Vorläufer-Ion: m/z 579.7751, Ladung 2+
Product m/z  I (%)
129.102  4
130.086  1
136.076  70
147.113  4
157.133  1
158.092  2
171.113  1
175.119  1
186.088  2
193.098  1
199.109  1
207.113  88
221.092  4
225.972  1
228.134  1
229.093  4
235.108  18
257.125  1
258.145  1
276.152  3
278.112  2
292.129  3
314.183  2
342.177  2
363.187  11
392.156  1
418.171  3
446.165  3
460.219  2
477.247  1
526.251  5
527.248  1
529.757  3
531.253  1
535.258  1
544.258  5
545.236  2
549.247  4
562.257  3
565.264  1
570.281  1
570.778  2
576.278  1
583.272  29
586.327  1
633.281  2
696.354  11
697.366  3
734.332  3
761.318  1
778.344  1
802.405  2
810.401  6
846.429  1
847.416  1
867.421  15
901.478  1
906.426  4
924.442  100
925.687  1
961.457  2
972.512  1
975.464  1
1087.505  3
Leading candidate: AYGGNIGYSEK (0.99)
Formula: C51H75N13O18; Bonds covered: 10 of 10; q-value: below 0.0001; Measured neutral mass: 1157.536 Da
Explained peaks: 924.442 y9, 207.113 a2, 136.076 imm. Y, 583.272 y5, 235.108 b2, 867.421 y8, 363.187 y3, 696.354 y6, 810.401 y7, 526.251 y4, 544.258 y10++, 147.113 y1, 129.102 y1-H2O, 229.093 int. GGN, 906.426 y9-H2O, 221.092 int. YG, 1087.505 y10, 292.129 b3, 446.165 b5-NH3, 276.152 y2, 278.112 int. YGG, 342.177 int. GGNI, 130.086 y1-NH3, 258.145 y2-H2O, 576.278 b6, 171.113 int. IG, 565.264 y5-H2O, 228.134 int. NI, 392.156 int. YGGN, 193.098 int. YG-CO
Probably co-isolated: TPNLTAEEER, charge 2, m/z 580.29; its peaks: 175.119 y1, 199.109 b2, 633.281 y5, 734.332 y6, 847.416 y7, 961.457 y8

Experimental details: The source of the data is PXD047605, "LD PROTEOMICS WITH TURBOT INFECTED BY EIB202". organism=Scophthalmus maximus. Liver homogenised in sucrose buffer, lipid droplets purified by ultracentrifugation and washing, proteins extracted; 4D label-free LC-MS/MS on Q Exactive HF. Sample conditions: material: liver lipid droplets; time: 48 hours post-injection; treatment: PBS injection (control). enzyme=trypsin. MS/MS on Q Exactive HF, fragmentation by HCD.